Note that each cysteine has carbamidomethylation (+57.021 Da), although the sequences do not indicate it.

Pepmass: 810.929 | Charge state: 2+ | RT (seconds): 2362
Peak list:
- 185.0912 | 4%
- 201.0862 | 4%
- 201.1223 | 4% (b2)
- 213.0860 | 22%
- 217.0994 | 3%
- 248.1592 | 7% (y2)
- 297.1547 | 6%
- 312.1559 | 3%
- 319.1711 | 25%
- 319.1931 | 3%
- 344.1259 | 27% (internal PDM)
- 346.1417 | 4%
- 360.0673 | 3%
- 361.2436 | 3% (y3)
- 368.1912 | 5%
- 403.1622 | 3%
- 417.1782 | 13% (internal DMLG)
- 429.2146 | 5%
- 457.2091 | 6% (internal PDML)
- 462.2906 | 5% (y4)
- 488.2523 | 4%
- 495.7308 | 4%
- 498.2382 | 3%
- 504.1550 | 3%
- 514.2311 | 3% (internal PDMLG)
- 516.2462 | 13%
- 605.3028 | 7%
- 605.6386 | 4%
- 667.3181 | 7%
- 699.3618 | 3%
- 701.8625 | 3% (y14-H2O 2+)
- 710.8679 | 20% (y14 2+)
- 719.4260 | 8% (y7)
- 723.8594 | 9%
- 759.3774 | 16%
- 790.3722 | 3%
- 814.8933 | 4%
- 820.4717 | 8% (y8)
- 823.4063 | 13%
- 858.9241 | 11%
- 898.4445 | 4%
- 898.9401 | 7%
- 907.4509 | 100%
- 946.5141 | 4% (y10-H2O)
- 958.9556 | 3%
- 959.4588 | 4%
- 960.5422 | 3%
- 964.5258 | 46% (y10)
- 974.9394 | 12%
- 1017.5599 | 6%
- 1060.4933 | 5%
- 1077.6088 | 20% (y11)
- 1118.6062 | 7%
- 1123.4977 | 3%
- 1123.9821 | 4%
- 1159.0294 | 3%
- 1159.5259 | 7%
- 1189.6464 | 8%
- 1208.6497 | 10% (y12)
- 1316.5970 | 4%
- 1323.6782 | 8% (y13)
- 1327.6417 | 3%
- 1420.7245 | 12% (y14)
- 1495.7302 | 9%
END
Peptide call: VTPDMLGSTGSITITK 99%
Mods: none
Elemental formula: C69H121N17O25S
Monoisotopic mass: 1619.8440 Da
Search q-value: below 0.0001
Source protein: Mitochondrial heat shock protein 60-like protein (CTHT_0006080, G0RYB3)
Location: 338-353
Taxon: Chaetomium thermophilum
Observed mass: 1619.843 Da

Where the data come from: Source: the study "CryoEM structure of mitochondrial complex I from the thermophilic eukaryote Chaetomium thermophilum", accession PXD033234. The sample material stems from Thermochaetoides thermophila. Proteolysis was carried out with trypsin. The mass spectrometer used was Orbitrap Fusion Lumos, with HCD as the fragmentation method.